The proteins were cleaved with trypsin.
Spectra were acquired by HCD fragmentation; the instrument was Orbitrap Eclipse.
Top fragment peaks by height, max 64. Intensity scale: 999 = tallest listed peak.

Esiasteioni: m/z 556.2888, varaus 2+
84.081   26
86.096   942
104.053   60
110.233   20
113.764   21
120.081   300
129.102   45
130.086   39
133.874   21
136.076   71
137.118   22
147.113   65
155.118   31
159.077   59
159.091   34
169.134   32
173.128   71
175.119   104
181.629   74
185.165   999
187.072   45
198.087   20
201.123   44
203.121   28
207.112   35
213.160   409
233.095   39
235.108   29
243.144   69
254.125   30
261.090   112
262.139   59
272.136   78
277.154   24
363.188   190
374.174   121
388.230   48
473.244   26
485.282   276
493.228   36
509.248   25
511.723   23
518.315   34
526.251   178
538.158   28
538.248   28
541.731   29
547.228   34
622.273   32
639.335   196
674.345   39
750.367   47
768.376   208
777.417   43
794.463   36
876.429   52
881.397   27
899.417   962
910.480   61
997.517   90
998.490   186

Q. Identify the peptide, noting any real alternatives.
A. IVMELYTDK, 0.99

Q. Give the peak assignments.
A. 84.081 (K-NH3 immonium); 86.096 (L/I immonium); 104.053 (M immonium); 129.102 (y1-H2O); 130.086 (y1-NH3); 136.076 (Y immonium); 147.113 (y1); 185.165 (a2); 213.160 (b2); 233.095 (internal-ME-CO); 261.090 (internal-ME); 262.139 (y2); 277.154 (internal-LY); 363.188 (y3); 374.174 (internal-MEL); 473.244 (b4); 493.228 (internal-LYTD); 526.251 (y4); 639.335 (y5); 750.367 (y6-H2O); 768.376 (y6); 899.417 (y7); 998.490 (y8)

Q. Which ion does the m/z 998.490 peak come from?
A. The ion observed at m/z 998.490 is y8. It represents the last 8 residues (VMELYTDK), charge 1+.

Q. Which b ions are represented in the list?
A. b2 and b4.